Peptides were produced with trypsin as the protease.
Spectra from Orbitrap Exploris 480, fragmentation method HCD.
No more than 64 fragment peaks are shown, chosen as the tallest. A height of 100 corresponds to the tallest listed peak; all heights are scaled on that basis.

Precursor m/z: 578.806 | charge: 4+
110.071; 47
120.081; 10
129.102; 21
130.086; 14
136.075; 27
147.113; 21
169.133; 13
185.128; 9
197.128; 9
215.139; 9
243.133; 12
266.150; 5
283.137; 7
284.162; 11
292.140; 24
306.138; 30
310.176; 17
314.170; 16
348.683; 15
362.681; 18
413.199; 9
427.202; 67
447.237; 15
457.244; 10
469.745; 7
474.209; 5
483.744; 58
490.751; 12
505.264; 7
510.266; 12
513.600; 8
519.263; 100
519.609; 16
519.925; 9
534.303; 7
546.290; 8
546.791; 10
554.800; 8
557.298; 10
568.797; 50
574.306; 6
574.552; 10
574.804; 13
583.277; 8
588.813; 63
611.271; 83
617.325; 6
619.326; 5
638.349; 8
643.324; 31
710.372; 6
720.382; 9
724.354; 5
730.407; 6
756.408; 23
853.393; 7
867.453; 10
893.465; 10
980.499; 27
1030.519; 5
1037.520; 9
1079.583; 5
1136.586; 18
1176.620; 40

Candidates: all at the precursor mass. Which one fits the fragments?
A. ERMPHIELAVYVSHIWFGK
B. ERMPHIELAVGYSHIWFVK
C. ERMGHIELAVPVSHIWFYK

(C)
b and y ions with a match: 6 for A, 9 for B and 30 for C.

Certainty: 98%
Annotated peaks: 519.263 = b9²⁺ | 611.271 = b5 | 427.202 = b7²⁺ | 588.813 = y9²⁺ | 483.744 = b8²⁺ | 568.797 = b10²⁺ | 110.071 = imm. H | 1176.620 = y9 | 643.324 = y4 | 306.138 = b5²⁺ | 136.075 = imm. Y | 980.499 = y7 | 756.408 = y5 | 147.113 = y1 | 129.102 = y1-H2O | 1136.586 = b10 | 362.681 = b6²⁺ | 310.176 = y2 | 314.170 = int ELA | 519.609 = b14³⁺ | 447.237 = y6²⁺ | 130.086 = y1-NH3 | 169.133 = int VP-CO | 574.804 = parent-NH3⁴⁺ iso1 | 490.751 = y7²⁺ | 243.133 = int IE | 284.162 = int PVS | 120.081 = imm. F | 457.244 = y3 | 893.465 = y6 | 574.552 = parent-NH3⁴⁺ | 557.298 = b15³⁺ | 215.139 = int IE-CO | 197.128 = int VP | 1037.520 = b9 | 185.128 = int LA | 720.382 = int PVSHIW | 638.349 = y10²⁺ | 583.277 = a5 | 853.393 = b7 | 534.303 = int PVSHI | 617.325 = b11²⁺ | 730.407 = y12²⁺ | 710.372 = b13²⁺ | 574.306 = parent-H2O⁴⁺ | 474.209 = b4 | 724.354 = b6 | 266.150 = int PVS-H2O | 619.326 = b16³⁺